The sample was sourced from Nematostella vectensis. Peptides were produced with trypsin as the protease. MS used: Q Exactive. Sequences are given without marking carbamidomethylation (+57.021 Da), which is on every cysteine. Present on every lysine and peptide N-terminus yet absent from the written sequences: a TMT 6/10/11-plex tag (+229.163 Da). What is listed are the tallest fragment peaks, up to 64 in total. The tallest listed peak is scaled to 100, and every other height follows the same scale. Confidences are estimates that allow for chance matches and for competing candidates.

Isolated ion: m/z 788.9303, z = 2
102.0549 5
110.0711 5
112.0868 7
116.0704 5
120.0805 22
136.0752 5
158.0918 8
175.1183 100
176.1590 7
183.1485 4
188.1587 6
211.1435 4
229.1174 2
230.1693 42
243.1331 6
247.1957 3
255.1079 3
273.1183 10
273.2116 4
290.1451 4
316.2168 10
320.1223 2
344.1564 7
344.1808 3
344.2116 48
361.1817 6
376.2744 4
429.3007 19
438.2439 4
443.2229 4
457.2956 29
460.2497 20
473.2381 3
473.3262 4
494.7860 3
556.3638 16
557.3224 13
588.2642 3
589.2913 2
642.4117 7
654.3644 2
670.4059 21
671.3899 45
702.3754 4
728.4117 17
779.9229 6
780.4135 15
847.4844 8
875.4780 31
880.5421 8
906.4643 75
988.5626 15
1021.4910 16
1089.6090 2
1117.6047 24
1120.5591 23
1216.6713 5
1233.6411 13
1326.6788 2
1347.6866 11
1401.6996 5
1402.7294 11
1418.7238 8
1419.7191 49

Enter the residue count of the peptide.
It has 12 residues.

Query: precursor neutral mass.
By the relation M = (m/z − 1.00728) × 2, M is 1575.846 Da.

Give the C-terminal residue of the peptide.
R, that is, arginine.

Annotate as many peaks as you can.
mz,ion
175.12,y1
290.15,y2
361.18,y3
460.25,y4
589.29,y5
702.38,y6
906.46,y8
1021.49,y9
1120.56,y10
1233.64,y11
344.21,b1
457.30,b2
556.36,b3
671.39,b4
728.41,b5
875.48,b6
988.56,b7
1117.60,b8
1216.67,b9
1402.73,b11
158.09,y1-NH3
273.12,y2-NH3
344.16,y3-NH3
443.22,y4-NH3
654.36,b4-NH3
316.22,a1
429.30,a2
847.48,a6
1089.61,a8
779.92,parent-H2O 2+
780.41,parent-NH3 2+
229.12,internal-EV
243.13,internal-LE
320.12,internal-DGF
102.05,immonium E
112.09,immonium R-NH3
120.08,immonium F
230.17,cleaved tag

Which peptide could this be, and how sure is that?
NIVDGFLEVADR
ID confidence: 99%
Lower-ranked matches: none found

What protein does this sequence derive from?
Nuclear pore protein (NEMVEDRAFT_v1g242660, A7S3U8), residues 199 to 210.

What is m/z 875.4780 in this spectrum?
What appears at m/z 875.4780 is b6, namely the first 6 residues (NIVDGF), charge 1+.

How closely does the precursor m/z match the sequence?
Error in ppm: +0.1 (calculated m/z 788.9303).

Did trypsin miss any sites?
No missed sites.